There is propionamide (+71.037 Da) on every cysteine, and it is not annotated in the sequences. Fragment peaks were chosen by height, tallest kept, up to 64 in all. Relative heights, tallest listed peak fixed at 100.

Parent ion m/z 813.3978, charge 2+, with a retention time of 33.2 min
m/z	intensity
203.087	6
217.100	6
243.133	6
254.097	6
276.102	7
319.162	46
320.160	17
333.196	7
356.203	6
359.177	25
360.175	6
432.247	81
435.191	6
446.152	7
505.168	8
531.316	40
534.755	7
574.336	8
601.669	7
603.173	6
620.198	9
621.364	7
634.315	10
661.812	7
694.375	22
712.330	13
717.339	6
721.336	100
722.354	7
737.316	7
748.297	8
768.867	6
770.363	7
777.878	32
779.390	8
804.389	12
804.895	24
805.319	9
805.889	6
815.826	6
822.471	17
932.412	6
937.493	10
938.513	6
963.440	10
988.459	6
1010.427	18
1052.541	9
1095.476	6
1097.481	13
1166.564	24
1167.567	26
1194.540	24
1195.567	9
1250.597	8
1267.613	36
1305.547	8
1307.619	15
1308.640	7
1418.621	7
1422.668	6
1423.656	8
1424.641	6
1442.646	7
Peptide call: ALCTNDDKYVIDGK 0.99
Mods: only the fixed ones | Elemental formula: C69H112N18O25S | Theoretical neutral mass: 1624.7767 Da | Precursor error: +2.7 ppm | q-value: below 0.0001 | Protein's organism: Homo sapiens | Stretches of unproven order: G13-K14
Fragment annotation:
319.16 y3+ +DGK
432.25 y4+ +I
531.32 y5+ +V
694.38 y6+ +Y
822.47 y7+ +K
937.49 y8+ +D
1052.54 y9+ +D
1166.56 y10+ +N
1267.61 y11+ +T
634.32 y11++
721.34 y12++ +C
777.88 y13++ +L
359.18 b3+ +ALC
932.41 b8+
1095.48 b9+ +Y
1194.54 b10+ +V
1307.62 b11+ +I
1422.67 b12+ +D
1250.60 y11-NH3+
1423.66 y12-H2O+
1424.64 y12-NH3+
712.33 y12-H2O++
768.87 y13-H2O++
804.39 p-H2O++
804.90 p-NH3++
276.10 internal CT
446.15 internal TNDD
505.17 internal CTND
1167.57 y10+ isotope

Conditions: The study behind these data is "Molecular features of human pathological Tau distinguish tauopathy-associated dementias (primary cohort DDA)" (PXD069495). The specimen is from Homo sapiens. Proteolytic enzyme: trypsin. For these measurements the instrument was timsTOF Pro.